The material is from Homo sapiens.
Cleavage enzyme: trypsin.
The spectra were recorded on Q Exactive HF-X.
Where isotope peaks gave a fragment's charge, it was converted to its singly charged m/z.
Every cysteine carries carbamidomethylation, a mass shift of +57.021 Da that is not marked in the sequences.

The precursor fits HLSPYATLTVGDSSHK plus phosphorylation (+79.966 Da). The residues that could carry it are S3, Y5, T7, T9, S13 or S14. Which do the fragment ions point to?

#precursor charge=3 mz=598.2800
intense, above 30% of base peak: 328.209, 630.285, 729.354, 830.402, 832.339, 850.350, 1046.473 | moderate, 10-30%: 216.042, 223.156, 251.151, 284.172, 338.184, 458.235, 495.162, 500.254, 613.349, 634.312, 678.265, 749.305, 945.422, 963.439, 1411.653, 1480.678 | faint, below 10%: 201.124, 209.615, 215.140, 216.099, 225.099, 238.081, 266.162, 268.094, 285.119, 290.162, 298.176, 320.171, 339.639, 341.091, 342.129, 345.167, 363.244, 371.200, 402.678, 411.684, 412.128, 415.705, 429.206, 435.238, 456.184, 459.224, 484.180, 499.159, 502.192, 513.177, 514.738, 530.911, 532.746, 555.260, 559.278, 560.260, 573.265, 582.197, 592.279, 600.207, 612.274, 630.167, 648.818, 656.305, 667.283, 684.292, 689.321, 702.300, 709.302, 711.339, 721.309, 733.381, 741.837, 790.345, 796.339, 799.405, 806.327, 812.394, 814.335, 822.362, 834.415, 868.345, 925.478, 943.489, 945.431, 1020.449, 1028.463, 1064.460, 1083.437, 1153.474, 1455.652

Judged by b3 at 338.184, b4 at 435.238 and y13 at 1455.652, the fit is to Y5 and not to S3. Looking at b5++ at 339.639, b5 at 678.265 and b6 at 749.305, the match is with Y5, not with T7. Fits Y5, not T9: b6 at 749.305, y8 at 830.402 and b7 at 850.350. HLSPY[Phospho]ATLTVGDSSHK, modified at Y5.

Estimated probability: 99%
Peak identities: 201.12 -> internal LS, 215.14 -> internal TL, 216.04 -> immonium Y(ph), 223.16 -> a2, 225.10 -> internal SH, 251.15 -> b2, 266.16 -> y2-H2O, 284.17 -> y2, 298.18 -> internal LSP, 320.17 -> b3-H2O, 338.18 -> b3, 339.64 -> b5++, 341.09 -> internal PY[Phospho], 371.20 -> y3, 412.13 -> internal PY[Phospho]A, 415.71 -> y8++, 435.24 -> b4, 458.24 -> y4, 499.16 -> internal SPY[Phospho]A, 513.18 -> internal PY[Phospho]AT, 532.75 -> b9++, 555.26 -> y5-H2O, 573.27 -> y5, 592.28 -> prec-H2O+++, 612.27 -> y6-H2O, 630.29 -> y6, 678.27 -> b5, 711.34 -> y7-H2O, 721.31 -> a6, 729.35 -> y7, 749.31 -> b6, 812.39 -> y8-H2O, 822.36 -> a7, 830.40 -> y8, 832.34 -> b7-H2O, 850.35 -> b7, 925.48 -> y9-H2O, 943.49 -> y9, 945.42 -> b8-H2O, 963.44 -> b8, 1046.47 -> b9-H2O, 1455.65 -> y13